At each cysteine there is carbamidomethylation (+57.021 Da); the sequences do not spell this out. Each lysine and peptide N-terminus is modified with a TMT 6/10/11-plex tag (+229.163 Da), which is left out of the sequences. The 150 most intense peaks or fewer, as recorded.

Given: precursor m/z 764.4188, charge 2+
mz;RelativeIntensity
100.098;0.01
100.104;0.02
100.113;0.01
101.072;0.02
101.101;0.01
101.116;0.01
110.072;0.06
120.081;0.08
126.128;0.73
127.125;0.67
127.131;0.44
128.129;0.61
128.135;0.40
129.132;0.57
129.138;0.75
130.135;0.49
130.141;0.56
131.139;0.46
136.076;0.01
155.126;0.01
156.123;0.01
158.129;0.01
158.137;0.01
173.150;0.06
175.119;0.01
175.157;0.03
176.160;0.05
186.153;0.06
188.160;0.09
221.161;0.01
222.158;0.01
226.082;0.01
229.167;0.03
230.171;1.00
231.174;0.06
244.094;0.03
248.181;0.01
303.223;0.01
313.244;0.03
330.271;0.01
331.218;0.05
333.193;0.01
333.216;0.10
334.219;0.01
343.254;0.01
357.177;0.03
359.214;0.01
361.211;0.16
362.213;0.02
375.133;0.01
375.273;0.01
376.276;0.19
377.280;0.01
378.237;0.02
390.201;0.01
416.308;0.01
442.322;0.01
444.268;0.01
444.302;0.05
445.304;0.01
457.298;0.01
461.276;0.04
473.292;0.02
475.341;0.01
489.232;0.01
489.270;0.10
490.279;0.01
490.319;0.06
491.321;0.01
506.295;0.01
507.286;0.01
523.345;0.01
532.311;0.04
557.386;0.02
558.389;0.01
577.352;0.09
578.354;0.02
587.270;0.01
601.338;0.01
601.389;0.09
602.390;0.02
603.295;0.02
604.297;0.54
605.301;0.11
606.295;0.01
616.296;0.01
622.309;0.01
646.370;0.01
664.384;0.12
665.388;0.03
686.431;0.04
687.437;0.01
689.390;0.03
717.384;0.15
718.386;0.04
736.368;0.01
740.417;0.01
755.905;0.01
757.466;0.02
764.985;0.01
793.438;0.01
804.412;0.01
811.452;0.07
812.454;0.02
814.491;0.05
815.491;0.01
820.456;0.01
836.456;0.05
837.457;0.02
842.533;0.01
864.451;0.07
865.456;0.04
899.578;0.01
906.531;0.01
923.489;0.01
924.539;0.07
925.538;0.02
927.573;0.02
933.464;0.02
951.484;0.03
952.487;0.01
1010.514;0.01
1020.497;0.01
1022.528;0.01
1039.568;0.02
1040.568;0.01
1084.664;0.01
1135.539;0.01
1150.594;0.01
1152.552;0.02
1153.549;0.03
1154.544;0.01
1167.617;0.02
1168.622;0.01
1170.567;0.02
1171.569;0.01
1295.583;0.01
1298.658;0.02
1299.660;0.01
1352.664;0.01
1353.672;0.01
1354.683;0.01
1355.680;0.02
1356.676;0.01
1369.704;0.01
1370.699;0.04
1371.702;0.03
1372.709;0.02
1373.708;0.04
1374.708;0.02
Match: MQDLFSSNK, 0.99
Mods: only the fixed ones | Chemical formula: C61[13C]8H112N14[15N]2O20S | Monoisotopic mass: 1526.8169 Da | Error: +4.0 ppm | Neutral mass: 1526.823 Da | Stretches of unproven order: none
Interpreted peaks: {"101.072": "immonium Q", "120.081": "immonium F", "126.128": "tag reporter", "127.125": "tag reporter", "127.131": "tag reporter", "128.129": "tag reporter", "128.135": "tag reporter", "129.132": "tag reporter", "129.138": "tag reporter", "130.135": "tag reporter", "130.141": "tag reporter", "131.139": "tag reporter", "230.171": "intact tag", "231.174": "intact tag+i", "244.094": "int QD", "333.216": "a1", "334.219": "a1+i", "357.177": "int QDL", "361.211": "b1", "362.213": "b1+i", "376.276": "y1", "377.280": "y1+i", "461.276": "a2", "473.292": "y2-NH3", "489.270": "b2", "490.319": "y2", "491.321": "y2+i", "577.352": "y3", "578.354": "y3+i", "587.270": "b3-NH3", "604.297": "b3", "605.301": "b3+i", "646.370": "y4-H2O", "664.384": "y4", "665.388": "y4+i", "689.390": "a4", "717.384": "b4", "718.386": "b4+i", "755.905": "precursor-NH3²⁺", "793.438": "y5-H2O", "811.452": "y5", "812.454": "y5+i", "836.456": "a5", "837.457": "a5+i", "864.451": "b5", "865.456": "b5+i", "906.531": "y6-H2O", "923.489": "a6", "924.539": "y6", "925.538": "y6+i", "933.464": "b6-H2O", "951.484": "b6", "952.487": "b6+i", "1020.497": "b7-H2O", "1022.528": "y7-NH3", "1039.568": "y7", "1040.568": "y7+i", "1135.539": "b8-NH3", "1150.594": "y8-NH3", "1152.552": "b8", "1167.617": "y8", "1168.622": "y8+i"}

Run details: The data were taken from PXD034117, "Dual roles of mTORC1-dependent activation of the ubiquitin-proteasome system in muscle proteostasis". The biological source of the sample is Mus musculus. Sample conditions: material: skeletal muscle. Enzyme: trypsin. Instrument | Q Exactive HF.